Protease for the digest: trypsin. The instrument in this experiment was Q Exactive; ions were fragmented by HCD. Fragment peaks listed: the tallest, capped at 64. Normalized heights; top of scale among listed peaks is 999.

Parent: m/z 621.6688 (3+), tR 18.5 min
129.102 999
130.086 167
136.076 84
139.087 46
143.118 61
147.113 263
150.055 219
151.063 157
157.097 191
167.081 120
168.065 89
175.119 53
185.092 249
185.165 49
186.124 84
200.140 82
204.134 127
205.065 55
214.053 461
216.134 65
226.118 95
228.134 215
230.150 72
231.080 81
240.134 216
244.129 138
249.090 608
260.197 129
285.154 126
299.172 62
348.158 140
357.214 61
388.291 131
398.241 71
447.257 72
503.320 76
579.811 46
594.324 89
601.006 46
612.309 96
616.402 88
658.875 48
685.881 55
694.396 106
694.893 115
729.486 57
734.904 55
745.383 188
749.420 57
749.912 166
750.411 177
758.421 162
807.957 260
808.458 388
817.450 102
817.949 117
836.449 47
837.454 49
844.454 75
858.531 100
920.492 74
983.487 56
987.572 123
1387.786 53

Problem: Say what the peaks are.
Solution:
147.113  y1
260.197  y2
388.291  y3
503.320  y4
616.402  y5
729.486  y6
858.531  y7
987.572  y8
658.875  y11++
1387.786  y12
694.396  y12++
758.421  y13++
807.957  y14++
249.090  b2
348.158  b3
129.102  y1-H2O
130.086  y1-NH3
685.881  y12-NH3++
749.420  y13-H2O++
749.912  y13-NH3++
185.092  b2-CH4SO
231.080  b2-H2O
299.172  int(VQA)
357.214  int(LDK)
694.893  y12++ iso1
750.411  y13-NH3++ iso1
808.458  y14++ iso1

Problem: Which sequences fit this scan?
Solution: TM[+15.9949]VQANSKEELLDKIK, 0.99
Likely interfering peptide: EKM[+15.9949]ELFGSVGK, 2+, precursor 620.82. Ions: y2 204.134, y5 447.257, y6 594.324, y8 836.449, y9 983.487